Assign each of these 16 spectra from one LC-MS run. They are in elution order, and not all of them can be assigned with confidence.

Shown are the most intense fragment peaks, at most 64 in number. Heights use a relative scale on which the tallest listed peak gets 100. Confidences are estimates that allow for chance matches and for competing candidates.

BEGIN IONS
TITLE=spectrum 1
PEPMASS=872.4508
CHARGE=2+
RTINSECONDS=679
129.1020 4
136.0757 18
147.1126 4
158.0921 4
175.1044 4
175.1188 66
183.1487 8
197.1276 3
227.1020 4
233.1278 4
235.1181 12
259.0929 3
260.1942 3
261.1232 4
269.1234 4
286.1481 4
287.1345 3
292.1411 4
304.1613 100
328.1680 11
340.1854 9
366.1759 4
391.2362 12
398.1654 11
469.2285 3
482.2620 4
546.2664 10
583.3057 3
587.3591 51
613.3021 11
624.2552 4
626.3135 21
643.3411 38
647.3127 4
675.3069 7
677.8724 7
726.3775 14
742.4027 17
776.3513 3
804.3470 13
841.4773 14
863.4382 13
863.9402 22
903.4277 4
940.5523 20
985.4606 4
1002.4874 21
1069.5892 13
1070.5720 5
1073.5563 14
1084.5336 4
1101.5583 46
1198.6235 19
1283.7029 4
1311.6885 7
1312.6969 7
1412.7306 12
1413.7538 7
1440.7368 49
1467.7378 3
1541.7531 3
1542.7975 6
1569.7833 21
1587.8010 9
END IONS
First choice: YPEREEVVVPIEER
Estimated confidence: secure
Annotation: 136.08: imm Y, 158.09: y(1)-NH3, 175.12: y(1), 197.13: internal-VP, 227.10: internal-PE, 233.13: a(2), 259.09: internal-EE, 261.12: b(2), 286.15: y(2)-H2O, 287.13: y(2)-NH3, 304.16: y(2), 340.19: internal-PIE, 469.23: internal-PIEE, 546.27: b(4), 626.31: y(5)-NH3, 643.34: y(5), 647.31: a(5), 675.31: b(5), 677.87: y(11)²⁺, 742.40: y(6), 776.35: a(6), 804.35: b(6), 841.48: y(7), 863.44: prec-H2O²⁺, 863.94: prec-NH3²⁺, 903.43: b(7), 940.55: y(8), 985.46: b(8)-NH3, 1002.49: b(8), 1069.59: y(9), 1073.56: a(9), 1084.53: b(9)-NH3, 1101.56: b(9), 1283.70: a(11), 1311.69: b(11), 1312.70: b(11) 13C, 1440.74: b(12), 1569.78: b(13)

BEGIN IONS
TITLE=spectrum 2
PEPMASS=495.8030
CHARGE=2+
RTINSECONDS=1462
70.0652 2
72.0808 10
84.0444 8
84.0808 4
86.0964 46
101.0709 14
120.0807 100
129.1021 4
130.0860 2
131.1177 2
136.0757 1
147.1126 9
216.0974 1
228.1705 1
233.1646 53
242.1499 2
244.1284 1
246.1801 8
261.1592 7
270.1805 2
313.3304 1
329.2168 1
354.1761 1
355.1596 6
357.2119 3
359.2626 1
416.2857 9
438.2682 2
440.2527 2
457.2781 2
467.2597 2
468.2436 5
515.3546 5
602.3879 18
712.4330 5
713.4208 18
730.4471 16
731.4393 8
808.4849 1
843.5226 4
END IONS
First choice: FLQSVGLVK
Estimated confidence: secure
Annotation: 72.08: imm V, 84.04: imm Q-NH3, 84.08: imm K-NH3, 86.10: imm L/I, 101.07: imm Q, 120.08: imm F, 129.10: y(1)-H2O, 130.09: y(1)-NH3, 147.11: y(1), 216.10: internal-QS, 228.17: y(2)-H2O, 233.16: a(2), 242.15: internal-LQ, 244.13: internal-SVG, 246.18: y(2), 261.16: b(2), 270.18: internal-VGL, 357.21: y(7)-NH3²⁺, 359.26: y(3), 416.29: y(4), 515.35: y(5), 602.39: y(6), 712.43: y(7)-H2O, 713.42: y(7)-NH3, 730.45: y(7), 843.52: y(8)

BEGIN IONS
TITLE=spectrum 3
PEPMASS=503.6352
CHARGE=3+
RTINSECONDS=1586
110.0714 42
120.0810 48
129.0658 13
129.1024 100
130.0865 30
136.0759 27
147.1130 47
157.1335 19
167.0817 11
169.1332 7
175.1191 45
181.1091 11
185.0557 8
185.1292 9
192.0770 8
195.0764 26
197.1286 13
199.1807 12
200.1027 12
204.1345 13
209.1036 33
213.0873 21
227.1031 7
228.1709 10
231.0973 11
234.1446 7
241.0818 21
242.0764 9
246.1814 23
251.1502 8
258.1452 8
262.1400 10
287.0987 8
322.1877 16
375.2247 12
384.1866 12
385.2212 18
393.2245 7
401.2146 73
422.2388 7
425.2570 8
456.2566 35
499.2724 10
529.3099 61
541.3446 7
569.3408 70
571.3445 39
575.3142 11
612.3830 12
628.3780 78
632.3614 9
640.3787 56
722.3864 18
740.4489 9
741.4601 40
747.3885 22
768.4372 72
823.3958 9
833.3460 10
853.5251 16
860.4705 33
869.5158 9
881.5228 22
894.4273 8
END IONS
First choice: RLDALAQIVKPER
Estimated confidence: secure
Annotation: 175.12: y(1), 384.19: y(3)-NH3, 385.22: b(3), 401.21: y(3), 456.26: b(4), 529.31: y(4), 541.34: a(5), 569.34: b(5), 612.38: a(6), 628.38: y(5), 640.38: b(6), 741.46: y(6), 768.44: b(7), 853.53: a(8), 869.52: y(7), 881.52: b(8)

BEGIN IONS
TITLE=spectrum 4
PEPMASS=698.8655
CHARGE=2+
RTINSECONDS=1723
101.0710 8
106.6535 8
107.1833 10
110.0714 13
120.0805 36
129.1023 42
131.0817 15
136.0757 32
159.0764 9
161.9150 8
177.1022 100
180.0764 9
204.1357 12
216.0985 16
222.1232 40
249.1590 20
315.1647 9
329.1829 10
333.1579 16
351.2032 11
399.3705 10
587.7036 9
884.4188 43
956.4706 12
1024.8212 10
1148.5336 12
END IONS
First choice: QSLIAPQTYYGR
Estimated confidence: probable
Annotation: 101.07: a(1), 136.08: imm Y, 216.10: b(2), 329.18: b(3), 884.42: y(7)

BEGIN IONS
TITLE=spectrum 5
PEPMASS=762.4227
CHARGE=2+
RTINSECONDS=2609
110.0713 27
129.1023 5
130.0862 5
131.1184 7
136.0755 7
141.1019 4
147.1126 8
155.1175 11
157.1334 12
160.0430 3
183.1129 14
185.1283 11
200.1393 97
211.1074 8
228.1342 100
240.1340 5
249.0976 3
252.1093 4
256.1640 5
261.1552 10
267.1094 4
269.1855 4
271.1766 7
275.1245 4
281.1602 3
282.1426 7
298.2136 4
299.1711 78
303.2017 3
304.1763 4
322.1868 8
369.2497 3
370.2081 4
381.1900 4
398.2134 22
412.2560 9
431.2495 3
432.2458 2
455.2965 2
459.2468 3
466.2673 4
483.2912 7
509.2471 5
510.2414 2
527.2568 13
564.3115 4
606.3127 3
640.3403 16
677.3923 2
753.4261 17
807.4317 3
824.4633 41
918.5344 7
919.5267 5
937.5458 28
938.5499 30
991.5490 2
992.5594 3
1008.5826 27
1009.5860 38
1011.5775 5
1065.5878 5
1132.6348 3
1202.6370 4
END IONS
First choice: ALHHFPLYIEGVK
Estimated confidence: secure
Annotation: 110.07: imm H, 129.10: y(1)-H2O, 130.09: y(1)-NH3, 136.08: imm Y, 147.11: y(1), 157.13: a(2), 185.13: b(2), 303.20: y(3), 304.18: b(3)-H2O, 322.19: b(3), 431.25: a(4), 432.25: y(4), 459.25: b(4), 606.31: b(5), 753.43: prec-H2O²⁺, 918.53: y(8), 1065.59: y(9)

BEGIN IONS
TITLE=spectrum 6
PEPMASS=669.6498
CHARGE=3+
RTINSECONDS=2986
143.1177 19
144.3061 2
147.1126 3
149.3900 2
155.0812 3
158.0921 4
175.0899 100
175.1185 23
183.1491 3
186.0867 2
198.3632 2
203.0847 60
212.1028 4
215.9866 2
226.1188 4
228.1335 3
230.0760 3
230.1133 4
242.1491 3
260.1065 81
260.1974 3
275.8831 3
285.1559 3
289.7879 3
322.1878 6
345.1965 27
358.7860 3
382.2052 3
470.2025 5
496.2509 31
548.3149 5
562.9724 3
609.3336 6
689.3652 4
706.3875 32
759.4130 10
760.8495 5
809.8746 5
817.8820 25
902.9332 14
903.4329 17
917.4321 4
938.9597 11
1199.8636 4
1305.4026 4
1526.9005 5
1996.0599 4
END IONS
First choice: MAGLNADEDRNNPISSFR
Estimated confidence: secure
Annotation: 158.09: y(1)-NH3, 175.09: a(2), 175.12: y(1), 186.09: internal-NA, 203.08: b(2), 212.10: internal-NP, 228.13: internal-LN, 242.15: internal-AGL, 260.11: b(3), 285.16: internal-GLN, 322.19: y(2), 470.20: b(5)-NH3, 496.25: y(4), 609.33: y(5), 689.37: y(6)-NH3, 706.39: y(6), 760.85: y(13)²⁺, 817.88: y(14)²⁺, 902.93: y(16)²⁺, 903.43: y(16)²⁺ 13C

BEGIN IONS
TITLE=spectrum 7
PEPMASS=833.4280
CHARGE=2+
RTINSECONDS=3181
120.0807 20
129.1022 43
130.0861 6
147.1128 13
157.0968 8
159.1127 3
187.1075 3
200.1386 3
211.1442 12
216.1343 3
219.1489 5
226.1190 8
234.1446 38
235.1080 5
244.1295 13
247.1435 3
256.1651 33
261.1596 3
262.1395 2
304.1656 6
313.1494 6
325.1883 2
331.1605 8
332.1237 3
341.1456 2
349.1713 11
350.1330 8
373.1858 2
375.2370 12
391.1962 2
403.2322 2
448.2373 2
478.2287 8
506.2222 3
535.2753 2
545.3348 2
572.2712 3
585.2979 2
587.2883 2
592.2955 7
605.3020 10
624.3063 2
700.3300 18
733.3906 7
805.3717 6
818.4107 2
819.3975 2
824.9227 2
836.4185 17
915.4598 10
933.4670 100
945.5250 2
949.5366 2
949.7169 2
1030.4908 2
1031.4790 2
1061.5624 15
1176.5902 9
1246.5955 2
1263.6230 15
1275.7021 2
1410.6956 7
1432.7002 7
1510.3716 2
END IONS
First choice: VGVFSDKPPFGSVDSK
Estimated confidence: secure
Annotation: 120.08: imm F, 129.10: a(2), 130.09: y(1)-NH3, 147.11: y(1), 157.10: b(2), 159.11: internal-SV-CO, 187.11: internal-SV, 216.13: y(2)-H2O, 219.15: internal-VF-CO, 234.14: y(2), 235.11: internal-FS, 244.13: internal-DK, 247.14: internal-VF, 256.17: b(3), 304.17: internal-GVF, 331.16: y(3)-H2O, 332.12: internal-FSD-H2O, 349.17: y(3), 350.13: internal-FSD, 375.24: a(4), 391.20: internal-GVFS, 403.23: b(4), 448.24: y(4), 478.23: internal-FSDK, 535.28: y(5), 587.29: b(6)-H2O, 592.30: y(6), 605.30: b(6), 733.39: b(7), 818.41: y(8)-H2O, 819.40: y(8)-NH3, 824.92: prec-NH3²⁺, 836.42: y(8), 915.46: y(9)-H2O, 933.47: y(9), 1061.56: y(10), 1176.59: y(11), 1246.60: y(12)-NH3, 1263.62: y(12), 1410.70: y(13), 1432.70: b(14)

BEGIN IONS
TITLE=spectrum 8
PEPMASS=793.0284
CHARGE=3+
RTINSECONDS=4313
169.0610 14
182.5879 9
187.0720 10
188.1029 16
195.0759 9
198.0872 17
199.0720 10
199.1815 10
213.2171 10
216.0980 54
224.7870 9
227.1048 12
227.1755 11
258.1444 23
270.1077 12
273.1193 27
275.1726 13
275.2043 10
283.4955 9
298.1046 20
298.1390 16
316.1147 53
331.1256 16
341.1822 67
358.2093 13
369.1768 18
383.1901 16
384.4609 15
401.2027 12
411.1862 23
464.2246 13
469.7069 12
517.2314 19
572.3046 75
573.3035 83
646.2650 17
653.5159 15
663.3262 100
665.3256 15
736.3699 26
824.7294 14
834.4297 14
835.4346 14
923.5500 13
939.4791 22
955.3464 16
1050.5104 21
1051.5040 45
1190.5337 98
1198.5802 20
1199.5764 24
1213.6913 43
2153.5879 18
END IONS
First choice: EGEILVTDNTDPDWEPC[+57.0215]MKK
Estimated confidence: probable
Annotation: 169.06: b(2)-H2O, 187.07: b(2), 275.20: y(2), 298.10: b(3)-H2O, 316.11: b(3), 331.13: internal-TDN, 411.19: b(4)-H2O, 663.33: y(5), 1190.53: y(9)

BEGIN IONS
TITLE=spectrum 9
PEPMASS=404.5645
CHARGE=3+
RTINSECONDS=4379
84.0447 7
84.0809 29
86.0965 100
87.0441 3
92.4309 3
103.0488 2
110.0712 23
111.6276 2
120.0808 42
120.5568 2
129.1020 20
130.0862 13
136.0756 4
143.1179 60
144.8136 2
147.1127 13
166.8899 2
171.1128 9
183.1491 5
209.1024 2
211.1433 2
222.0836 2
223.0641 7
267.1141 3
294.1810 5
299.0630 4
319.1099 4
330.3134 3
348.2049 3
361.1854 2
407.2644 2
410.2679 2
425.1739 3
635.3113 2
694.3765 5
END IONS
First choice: GLPLHATDIFK
Estimated confidence: secure
Annotation: 84.08: imm K-NH3, 86.10: imm L/I, 110.07: imm H, 120.08: imm F, 129.10: y(1)-H2O, 130.09: y(1)-NH3, 143.12: a(2), 147.11: y(1), 171.11: b(2), 183.15: internal-LP-CO, 209.10: internal-HA, 211.14: internal-LP, 294.18: y(2), 348.20: internal-PLH, 407.26: y(3), 635.31: internal-PLHATD, 694.38: y(6)

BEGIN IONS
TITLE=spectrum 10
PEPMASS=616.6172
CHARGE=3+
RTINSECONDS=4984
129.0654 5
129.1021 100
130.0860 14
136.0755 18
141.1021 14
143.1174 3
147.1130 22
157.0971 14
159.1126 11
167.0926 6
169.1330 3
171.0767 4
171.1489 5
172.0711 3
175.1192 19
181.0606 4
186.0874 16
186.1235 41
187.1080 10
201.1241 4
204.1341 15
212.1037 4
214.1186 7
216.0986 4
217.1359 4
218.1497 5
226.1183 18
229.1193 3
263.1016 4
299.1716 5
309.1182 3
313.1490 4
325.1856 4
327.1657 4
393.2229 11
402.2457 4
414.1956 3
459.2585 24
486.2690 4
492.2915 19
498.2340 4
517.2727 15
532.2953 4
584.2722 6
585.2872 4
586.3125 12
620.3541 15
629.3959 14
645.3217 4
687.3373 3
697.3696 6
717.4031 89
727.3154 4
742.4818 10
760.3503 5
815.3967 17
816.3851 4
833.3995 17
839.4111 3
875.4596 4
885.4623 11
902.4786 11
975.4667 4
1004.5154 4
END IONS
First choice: ESQDYMHFLLHNEGK
Estimated confidence: probable
Annotation: 129.10: y(1)-H2O, 130.09: y(1)-NH3, 136.08: imm Y, 147.11: y(1), 167.09: y(3)²⁺, 186.12: y(2)-H2O, 187.11: y(2)-NH3, 204.13: y(2), 584.27: y(5), 697.37: y(6), 816.39: y(13)²⁺
Likely interfering peptide: EFKVEAEIGQPQVAFR, 3+, precursor 616.66. Ions: 175.12: y(1), 393.22: y(3), 492.29: y(4), 620.35: y(5), 717.40: y(6), 833.40: b(7), 902.48: y(8)

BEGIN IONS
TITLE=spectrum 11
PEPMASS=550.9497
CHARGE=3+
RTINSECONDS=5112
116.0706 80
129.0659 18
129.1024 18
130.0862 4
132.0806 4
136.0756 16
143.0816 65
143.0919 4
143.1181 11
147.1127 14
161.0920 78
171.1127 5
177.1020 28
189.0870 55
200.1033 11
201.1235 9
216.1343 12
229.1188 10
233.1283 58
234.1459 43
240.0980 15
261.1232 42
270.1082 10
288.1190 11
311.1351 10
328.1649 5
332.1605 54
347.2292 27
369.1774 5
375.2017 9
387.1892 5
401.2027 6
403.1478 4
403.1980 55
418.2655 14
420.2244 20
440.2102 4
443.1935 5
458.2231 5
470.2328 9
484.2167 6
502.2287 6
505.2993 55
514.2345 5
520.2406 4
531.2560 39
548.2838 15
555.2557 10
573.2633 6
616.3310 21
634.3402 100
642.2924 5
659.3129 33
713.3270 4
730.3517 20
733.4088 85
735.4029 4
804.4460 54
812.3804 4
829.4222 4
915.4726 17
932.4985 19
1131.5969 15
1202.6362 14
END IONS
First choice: STPYAAQQAVESALSK
Estimated confidence: secure
Annotation: 129.10: y(1)-H2O, 130.09: y(1)-NH3, 136.08: imm Y, 143.08: internal-AA, 143.12: internal-AV-CO, 147.11: y(1), 161.09: a(2), 171.11: internal-AV, 189.09: b(2), 200.10: internal-AQ, 201.12: y(4)-NH3²⁺, 216.13: y(2)-H2O, 229.12: internal-VE, 233.13: internal-PY-CO, 234.15: y(2), 261.12: internal-PY, 270.11: internal-ESA-H2O, 288.12: internal-ESA, 332.16: internal-PYA, 347.23: y(3), 387.19: internal-AVES, 401.20: internal-ESAL, 403.20: internal-PYAA, 418.27: y(4), 502.23: b(5)-H2O, 505.30: y(5), 520.24: b(5), 531.26: internal-PYAAQ, 573.26: b(6)-H2O, 616.33: y(6)-H2O, 634.34: y(6), 659.31: internal-PYAAQQ, 733.41: y(7), 804.45: y(8), 915.47: y(9)-NH3, 932.50: y(9), 1131.60: y(11), 1202.64: y(12)

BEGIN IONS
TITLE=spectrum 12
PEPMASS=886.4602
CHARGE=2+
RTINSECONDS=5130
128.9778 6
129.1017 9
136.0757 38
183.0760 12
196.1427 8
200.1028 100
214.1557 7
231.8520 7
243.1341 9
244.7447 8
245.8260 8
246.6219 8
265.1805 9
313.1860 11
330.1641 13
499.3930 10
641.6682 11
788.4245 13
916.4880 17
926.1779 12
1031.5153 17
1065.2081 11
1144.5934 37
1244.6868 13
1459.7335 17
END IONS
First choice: AQIESVLDQLNEREK
Estimated confidence: probable
Annotation: 129.10: y(1)-H2O, 183.08: b(2)-NH3, 200.10: b(2), 243.13: internal-IE, 313.19: b(3), 330.16: internal-IES, 788.42: y(6), 916.49: y(7), 1031.52: y(8), 1144.59: y(9), 1459.73: y(12)

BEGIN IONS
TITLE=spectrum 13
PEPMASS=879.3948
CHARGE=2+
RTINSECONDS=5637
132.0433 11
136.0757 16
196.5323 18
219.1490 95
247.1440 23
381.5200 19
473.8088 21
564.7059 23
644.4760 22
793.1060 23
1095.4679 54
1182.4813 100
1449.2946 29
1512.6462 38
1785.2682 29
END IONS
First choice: FVTDLSYC[+57.0215]SYSPYR
Estimated confidence: uncertain
Annotation: 136.08: imm Y, 219.15: a(2), 247.14: b(2), 1095.47: y(8), 1182.48: y(9)

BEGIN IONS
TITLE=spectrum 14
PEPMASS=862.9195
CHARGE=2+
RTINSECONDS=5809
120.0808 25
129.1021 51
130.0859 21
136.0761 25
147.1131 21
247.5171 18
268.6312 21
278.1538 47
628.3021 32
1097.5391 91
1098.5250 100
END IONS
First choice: KGNEAQPFLEGFEMK
Estimated confidence: uncertain
Annotation: 120.08: imm F, 129.10: y(1)-H2O, 130.09: y(1)-NH3, 147.11: y(1), 278.15: y(2), 628.30: b(6), 1097.54: y(9)

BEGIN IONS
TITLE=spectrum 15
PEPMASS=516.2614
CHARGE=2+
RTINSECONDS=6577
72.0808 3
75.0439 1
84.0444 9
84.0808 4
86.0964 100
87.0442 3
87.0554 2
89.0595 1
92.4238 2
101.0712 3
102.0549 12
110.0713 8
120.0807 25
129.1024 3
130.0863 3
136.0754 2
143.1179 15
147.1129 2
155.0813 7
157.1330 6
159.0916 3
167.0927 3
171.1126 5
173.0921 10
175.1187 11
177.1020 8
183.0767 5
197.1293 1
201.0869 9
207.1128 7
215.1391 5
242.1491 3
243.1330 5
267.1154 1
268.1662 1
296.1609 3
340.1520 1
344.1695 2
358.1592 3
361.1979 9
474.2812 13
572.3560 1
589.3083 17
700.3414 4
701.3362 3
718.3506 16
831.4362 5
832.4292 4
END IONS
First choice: EALEDLWR
Estimated confidence: secure
Annotation: 84.04: imm E-H2O, 86.10: imm L/I, 102.05: a(1), 159.09: imm W, 173.09: a(2), 175.12: y(1), 183.08: b(2)-H2O, 201.09: b(2), 215.14: internal-LE-CO, 243.13: internal-LE, 296.16: b(3)-H2O, 340.15: internal-LED-H2O, 344.17: y(2)-NH3, 358.16: internal-LED, 361.20: y(2), 474.28: y(3), 589.31: y(4), 700.34: y(5)-H2O, 718.35: y(5), 831.44: y(6)

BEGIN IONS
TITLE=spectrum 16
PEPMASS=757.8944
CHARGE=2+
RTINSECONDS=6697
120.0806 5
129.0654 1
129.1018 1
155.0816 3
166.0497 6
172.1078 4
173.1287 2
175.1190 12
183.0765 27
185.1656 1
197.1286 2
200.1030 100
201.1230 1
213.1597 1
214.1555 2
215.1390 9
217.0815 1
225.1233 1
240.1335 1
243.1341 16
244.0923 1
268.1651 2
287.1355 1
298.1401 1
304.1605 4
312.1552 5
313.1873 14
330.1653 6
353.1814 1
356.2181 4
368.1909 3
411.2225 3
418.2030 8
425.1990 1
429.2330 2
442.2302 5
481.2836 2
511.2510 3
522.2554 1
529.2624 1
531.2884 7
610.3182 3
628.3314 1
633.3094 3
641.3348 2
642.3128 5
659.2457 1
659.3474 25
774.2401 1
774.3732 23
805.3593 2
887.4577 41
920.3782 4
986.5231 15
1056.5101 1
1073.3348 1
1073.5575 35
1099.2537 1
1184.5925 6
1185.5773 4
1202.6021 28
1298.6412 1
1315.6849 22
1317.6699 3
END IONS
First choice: AQIESVLDQLNER
Estimated confidence: secure
Annotation: 172.11: a(2), 175.12: y(1), 183.08: b(2)-NH3, 185.17: internal-VL-CO, 200.10: b(2), 213.16: internal-VL, 215.14: internal-IE-CO, 217.08: internal-ES, 225.12: internal-IE-H2O, 243.13: internal-IE, 244.09: internal-DQ, 287.14: y(2)-NH3, 304.16: y(2), 312.16: internal-IES-H2O, 313.19: b(3), 330.17: internal-IES, 418.20: y(3), 425.20: b(4)-NH3, 429.23: internal-IESV, 442.23: b(4), 511.25: b(5)-H2O, 529.26: b(5), 531.29: y(4), 610.32: b(6)-H2O, 628.33: b(6), 641.33: y(5)-H2O, 659.35: y(5), 774.37: y(6), 887.46: y(7), 986.52: y(8), 1073.56: y(9), 1184.59: y(10)-H2O, 1185.58: y(10)-NH3, 1202.60: y(10), 1315.68: y(11)

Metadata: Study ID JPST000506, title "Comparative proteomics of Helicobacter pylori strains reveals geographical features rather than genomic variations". Experimental condition: organism: Helicobacter pylori. Digestion was done with trypsin.